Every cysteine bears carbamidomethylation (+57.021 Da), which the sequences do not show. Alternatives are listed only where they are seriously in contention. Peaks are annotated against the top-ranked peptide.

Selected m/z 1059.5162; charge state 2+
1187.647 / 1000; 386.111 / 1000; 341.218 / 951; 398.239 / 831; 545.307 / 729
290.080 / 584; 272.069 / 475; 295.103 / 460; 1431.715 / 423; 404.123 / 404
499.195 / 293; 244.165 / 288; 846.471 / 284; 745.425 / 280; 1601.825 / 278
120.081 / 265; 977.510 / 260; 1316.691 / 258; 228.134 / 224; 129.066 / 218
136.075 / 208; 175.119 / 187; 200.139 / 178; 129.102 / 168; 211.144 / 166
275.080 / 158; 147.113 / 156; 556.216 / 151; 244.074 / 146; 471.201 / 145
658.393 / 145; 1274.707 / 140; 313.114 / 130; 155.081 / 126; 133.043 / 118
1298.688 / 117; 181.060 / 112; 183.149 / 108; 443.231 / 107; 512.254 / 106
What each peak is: 147.113 y1 +K; 244.165 y2 +P; 341.218 y3 +P; 398.239 y4 +G; 545.307 y5 +F; 658.393 y6 +I; 745.425 y7 +S; 846.471 y8 +T; 977.510 y9 +M; 1187.647 y11 +PL; 1316.691 y12 +E; 1431.715 y13 +D; 1601.825 y15 +GL; 290.080 b2 +EC; 404.123 b3 +N; 129.102 y1-H2O; 1298.688 y12-H2O; 272.069 b2-H2O; 386.111 b3-H2O; 499.195 b4-H2O; 556.216 b5-H2O; 155.081 internal-GP; 183.149 internal-PL-CO; 200.139 internal-NL-CO; 211.144 internal-PL; 228.134 internal-NL; 275.080 internal-CN; 443.231 internal-PLMT; 120.081 Imm-F; 133.043 Imm-C(cam)
Call: ECNLGLDEPLMTSIFGPPK, 99%
Elemental formula: C93H148N22O30S2
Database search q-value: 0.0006
Residues whose order the peaks leave open: E1-C2, G5-L6, P9-L10

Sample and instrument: Organisms in this study: Spodoptera frugiperda and Trichoplusia ni. Sample conditions: strain: Sf21; material: cells; extract: tryptic peptides, high pH reversed-phase prefractionated; method: MaxQuant Andromeda peak list, HCD FTMS. Proteins were digested with trypsin. Processing: isotope clusters collapsed and converted to charge 1; other peaks left as measured.